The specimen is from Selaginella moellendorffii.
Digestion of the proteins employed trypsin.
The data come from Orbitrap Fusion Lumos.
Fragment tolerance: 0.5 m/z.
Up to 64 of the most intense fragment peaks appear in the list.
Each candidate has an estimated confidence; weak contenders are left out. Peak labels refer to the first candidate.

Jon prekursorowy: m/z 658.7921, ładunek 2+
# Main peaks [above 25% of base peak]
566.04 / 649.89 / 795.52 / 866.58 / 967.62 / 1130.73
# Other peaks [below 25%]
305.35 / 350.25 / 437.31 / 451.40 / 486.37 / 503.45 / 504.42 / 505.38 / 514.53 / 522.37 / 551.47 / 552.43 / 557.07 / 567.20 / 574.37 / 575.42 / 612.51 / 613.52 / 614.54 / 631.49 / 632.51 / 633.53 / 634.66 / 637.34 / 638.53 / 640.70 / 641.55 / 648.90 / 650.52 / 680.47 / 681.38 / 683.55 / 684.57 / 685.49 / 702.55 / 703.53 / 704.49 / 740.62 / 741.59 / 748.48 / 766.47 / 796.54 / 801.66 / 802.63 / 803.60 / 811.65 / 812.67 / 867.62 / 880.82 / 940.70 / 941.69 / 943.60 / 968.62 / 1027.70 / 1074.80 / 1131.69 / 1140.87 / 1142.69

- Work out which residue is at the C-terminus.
  Arginine (R).

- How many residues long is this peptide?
  Length: 11 residues.

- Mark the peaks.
  437.31: y3, 551.47: y4, 680.47: y5, 795.52: y6, 866.58: y7, 967.62: y8, 1130.73: y9, 566.04: y9 2+, 451.40: b4, 522.37: b5, 766.47: b7, 1027.70: b9, 1142.69: b10, 557.07: y9-H2O 2+, 504.42: b5-H2O, 748.48: b7-H2O, 649.89: prec-H2O 2+, 505.38: b5-H2O iso1, 552.43: y4 iso1, 681.38: y5 iso1, 796.54: y6 iso1, 867.62: y7 iso1, 968.62: y8 iso1, 1131.69: y9 iso1

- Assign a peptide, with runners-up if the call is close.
  SVYTADENFDR
Probability: 99%

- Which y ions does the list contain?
  y3, y4, y5, y6, y7, y8 and y9.

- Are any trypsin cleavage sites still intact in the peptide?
  There are none.

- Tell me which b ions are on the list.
  b4, b5, b7, b9 and b10.